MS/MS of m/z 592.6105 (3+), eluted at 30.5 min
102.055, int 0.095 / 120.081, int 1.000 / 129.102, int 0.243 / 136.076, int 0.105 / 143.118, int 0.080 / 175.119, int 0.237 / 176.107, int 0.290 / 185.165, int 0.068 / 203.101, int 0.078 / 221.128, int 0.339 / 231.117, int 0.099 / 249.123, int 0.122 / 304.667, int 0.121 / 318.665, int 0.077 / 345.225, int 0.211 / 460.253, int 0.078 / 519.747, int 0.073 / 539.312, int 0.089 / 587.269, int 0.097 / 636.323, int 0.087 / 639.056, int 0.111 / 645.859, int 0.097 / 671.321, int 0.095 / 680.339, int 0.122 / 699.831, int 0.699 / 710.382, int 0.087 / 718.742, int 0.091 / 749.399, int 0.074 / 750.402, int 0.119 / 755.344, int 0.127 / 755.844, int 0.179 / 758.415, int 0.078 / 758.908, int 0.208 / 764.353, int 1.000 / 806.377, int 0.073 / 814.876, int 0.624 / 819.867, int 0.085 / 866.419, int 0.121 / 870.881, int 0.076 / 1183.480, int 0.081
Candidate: FTEGGFRDWGYDVAR
Conf.: secure
Modifications: none | Elemental formula: C81H110N22O24 | Monoisotopic mass: 1774.8063 Da | Matched intensity: 67% | Cleavages seen: 9 of 14 | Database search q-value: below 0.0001 | Protein: Isocitrate dehydrogenase [NADP] (Amuc_1880, B2UN83) | Species: Akkermansia muciniphila | Stretches of unproven order: G5-D8, G10-Y11, V13-A14
Explained peaks: Imm-E 102.055, Imm-F 120.081, Imm-Y 136.076, y1 175.119, a2 221.128, b2 249.123, y3 345.225, y4 460.253, y11²⁺ 671.321, y6 680.339, y12²⁺ 699.831, y13-H2O²⁺ 755.344, y13-NH3²⁺ 755.844, y13²⁺ 764.353, y14²⁺ 814.876, y7 866.419

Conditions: Species of origin: Akkermansia muciniphila ATCC BAA-835. Sample details: strain: MucT (ATCC BAA-835); material: cells; medium: basal medium; treatment: vehicle control; time: 21 h. Protease: trypsin. Setup: Orbitrap Exploris 480, HCD.